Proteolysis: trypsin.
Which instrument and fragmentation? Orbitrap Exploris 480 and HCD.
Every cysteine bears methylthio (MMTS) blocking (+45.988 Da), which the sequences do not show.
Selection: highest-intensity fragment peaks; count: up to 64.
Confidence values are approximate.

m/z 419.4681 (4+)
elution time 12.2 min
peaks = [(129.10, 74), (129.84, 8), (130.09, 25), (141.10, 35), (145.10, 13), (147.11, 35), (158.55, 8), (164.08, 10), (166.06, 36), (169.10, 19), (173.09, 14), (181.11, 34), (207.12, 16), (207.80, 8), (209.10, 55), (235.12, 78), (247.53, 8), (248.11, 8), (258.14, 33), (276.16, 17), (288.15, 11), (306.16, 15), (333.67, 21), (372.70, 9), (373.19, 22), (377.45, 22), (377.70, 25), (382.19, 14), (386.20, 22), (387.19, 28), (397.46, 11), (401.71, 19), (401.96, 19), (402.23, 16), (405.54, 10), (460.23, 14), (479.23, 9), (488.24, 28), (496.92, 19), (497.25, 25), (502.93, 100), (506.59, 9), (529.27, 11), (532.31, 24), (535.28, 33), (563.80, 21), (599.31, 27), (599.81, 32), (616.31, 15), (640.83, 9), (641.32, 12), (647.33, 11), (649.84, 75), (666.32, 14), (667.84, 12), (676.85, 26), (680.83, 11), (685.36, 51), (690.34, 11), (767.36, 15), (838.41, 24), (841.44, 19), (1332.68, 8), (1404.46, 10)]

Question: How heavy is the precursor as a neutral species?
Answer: Mass (neutral) 1673.843 Da, computed as (m/z − 1.00728) × 4.

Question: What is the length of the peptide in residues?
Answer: Its length is 15 residues.

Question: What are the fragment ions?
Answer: 502.93: y13+++, 235.12: int. PH, 649.84: y11++, 129.10: y1-H2O, 209.10: int. HA, 685.36: y12++, 141.10: a2, 147.11: y1, 181.11: int. HA-CO, 535.28: y14+++, 258.14: y2-H2O, 599.81: y10++ M+1, 387.19: y3-NH3, 599.31: y10++, 676.85: y12-NH3++, 377.70: y13++++ M+1, 130.09: y1-NH3, 532.31: y4, 386.20: y3-H2O, 377.45: y13++++, 563.80: y9++, 169.10: b2, 841.44: y7, 401.96: y14++++ M+1, 401.71: y14++++, 276.16: y2, 207.12: int. PH-CO, 306.16: b3, 460.23: b5-H2O, 173.09: int. AT, 145.10: int. AT-CO, 641.32: y11-NH3++, 288.15: b3-H2O, 647.33: y5, 640.83: y11-H2O++, 372.70: y6++

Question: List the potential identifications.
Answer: APHATAERPPDKQEK, 99%